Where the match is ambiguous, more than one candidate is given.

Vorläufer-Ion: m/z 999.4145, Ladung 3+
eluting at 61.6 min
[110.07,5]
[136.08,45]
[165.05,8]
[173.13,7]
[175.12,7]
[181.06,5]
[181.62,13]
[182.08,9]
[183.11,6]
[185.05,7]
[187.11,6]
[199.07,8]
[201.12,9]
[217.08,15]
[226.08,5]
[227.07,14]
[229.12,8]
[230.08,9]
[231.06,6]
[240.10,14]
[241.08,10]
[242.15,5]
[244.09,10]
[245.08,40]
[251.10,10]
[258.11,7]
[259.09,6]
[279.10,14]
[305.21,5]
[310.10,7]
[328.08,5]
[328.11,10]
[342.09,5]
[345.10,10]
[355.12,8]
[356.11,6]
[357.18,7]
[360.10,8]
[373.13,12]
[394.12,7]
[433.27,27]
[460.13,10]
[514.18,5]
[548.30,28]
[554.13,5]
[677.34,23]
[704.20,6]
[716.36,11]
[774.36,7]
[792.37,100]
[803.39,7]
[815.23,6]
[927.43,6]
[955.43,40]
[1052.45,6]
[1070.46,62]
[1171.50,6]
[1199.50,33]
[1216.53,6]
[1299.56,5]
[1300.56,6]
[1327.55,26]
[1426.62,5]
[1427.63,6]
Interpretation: (+304.21)-QDEDYDEQVEESLQDEDDNDVY
Match probability: 90%
Other possibilities: none found
Modifications: a TMTpro tag on the N-terminus
Formula: C117[13C]7H179N27[15N]2O57
Calculated monoisotopic mass: 2995.2175 Da
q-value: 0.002
Source protein: Importin-5 (IPO5, O00410)
Precursor neutral mass: 2995.222 Da
Cleavage: one end was not made by the enzyme
Ions assigned: 182.08 [y1], 433.27 [b1], 548.30 [b2], 677.34 [b3], 792.37 [b4], 955.43 [b5], 1070.46 [b6], 1199.50 [b7], 1327.55 [b8], 1426.62 [b9], 774.36 [b4-H2O], 1052.45 [b6-H2O], 927.43 [a5], 1171.50 [a7], 1299.56 [a8], 173.13 [int. SL-CO], 183.11 [int. SL-H2O], 199.07 [int. ES-H2O], 201.12 [int. SL], 217.08 [int. ES], 227.07 [int. DE-H2O], 229.12 [int. VE], 230.08 [int. DN], 231.06 [int. DD], 240.10 [int. EQ-H2O], 241.08 [int. EE-H2O], 242.15 [int. LQ], 244.09 [int. QD], 245.08 [int. DE], 251.10 [int. DY-CO], 258.11 [int. EQ], 259.09 [int. EE], 279.10 [int. DY], 342.09 [int. DED-H2O], 345.10 [int. DDN], 355.12 [int. DEQ-H2O], 357.18 [int. EQV], 360.10 [int. DED], 373.13 [int. DEQ], 394.12 [int. DYD], 460.13 [int. DDND], 136.08 [Y immonium], 305.21 [cleaved tag], 1300.56 [a8 13C], 1427.63 [b9 13C]

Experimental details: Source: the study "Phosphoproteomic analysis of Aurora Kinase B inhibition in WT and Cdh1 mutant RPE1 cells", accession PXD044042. Source species: Homo sapiens. Conditions of this sample: strain: RPE1; material: cells; tmt mix: wild type and Cdh1 mutant, barasertib and untreated. The digesting enzyme was trypsin. The measurements used Orbitrap Eclipse as the mass spectrometer and HCD for fragmentation.